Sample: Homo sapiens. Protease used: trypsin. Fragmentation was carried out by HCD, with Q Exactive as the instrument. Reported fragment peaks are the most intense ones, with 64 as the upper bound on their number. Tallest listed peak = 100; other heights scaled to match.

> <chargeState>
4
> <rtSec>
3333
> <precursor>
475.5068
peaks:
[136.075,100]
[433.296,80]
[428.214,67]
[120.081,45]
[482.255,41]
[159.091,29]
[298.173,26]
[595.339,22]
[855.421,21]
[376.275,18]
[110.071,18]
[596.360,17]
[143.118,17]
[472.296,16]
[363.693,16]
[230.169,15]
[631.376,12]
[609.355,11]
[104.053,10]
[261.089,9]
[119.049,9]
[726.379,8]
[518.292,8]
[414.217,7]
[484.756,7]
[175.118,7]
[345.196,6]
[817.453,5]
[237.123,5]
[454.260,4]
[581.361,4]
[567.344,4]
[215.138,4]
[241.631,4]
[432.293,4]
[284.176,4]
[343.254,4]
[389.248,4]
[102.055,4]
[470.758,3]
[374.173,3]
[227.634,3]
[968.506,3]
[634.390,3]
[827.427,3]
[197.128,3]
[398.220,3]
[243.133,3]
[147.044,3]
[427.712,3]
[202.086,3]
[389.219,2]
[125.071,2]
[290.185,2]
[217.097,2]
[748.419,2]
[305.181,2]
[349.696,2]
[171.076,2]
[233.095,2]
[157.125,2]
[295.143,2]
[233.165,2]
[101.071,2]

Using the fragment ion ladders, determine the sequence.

The precursor, m/z 475.5068 with charge state 4+, has neutral mass 1897.998 Da.

Start at 19.018 (water plus a proton) and follow the y series from the C-terminus:
y1 376.275: +357.257 = K(+229.16)
y2 433.296: +57.021 = G
y3 596.360: +163.064 = Y
The gap from the last y ion to the whole peptide (MH+) is 1302.65, which corresponds to an unresolved gap

b series (read from the N-terminus; start 1.007, a proton):
b1 345.196: +344.189 = D with the terminal +229.16
b2 482.255: +137.059 = H
b3 595.339: +113.084 = L/I
b4 726.379: +131.040 = M
b5 855.421: +129.042 = E
b6 968.506: +113.085 = L/I

The complement of y 596.360 lies 335.15 from b 968.506: an unresolved gap

The steps fix [TMT6plex]-DHLMEL<gap 335.15>YGK[TMT6plex], where a mass stands for residues that they leave open. I and L are not distinguished.

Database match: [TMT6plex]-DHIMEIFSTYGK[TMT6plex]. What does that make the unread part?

Gap 335.15 -> FST (335.148)
Whole peptide: calculated 1898.001 Da, measured 1897.998.

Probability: 99%
Ion assignments: 136.075 Imm-Y; 433.296 y2+; 428.214 b5++; 120.081 Imm-F; 482.255 b2+; 298.173 b3++; 595.339 b3+; 855.421 b5+; 376.275 y1+; 110.071 Imm-H; 596.360 y3+; 363.693 b4++; 230.169 tag ion; 104.053 Imm-M; 261.089 int. ME; 726.379 b4+; 484.756 b6++; 345.196 b1+; 454.260 a2+; 567.344 a3+; 215.138 int. EI-CO; 241.631 b2++; 102.055 Imm-E; 374.173 int. IME; 968.506 b6+; 827.427 a5+; 243.133 int. EI; 233.095 int. ME-CO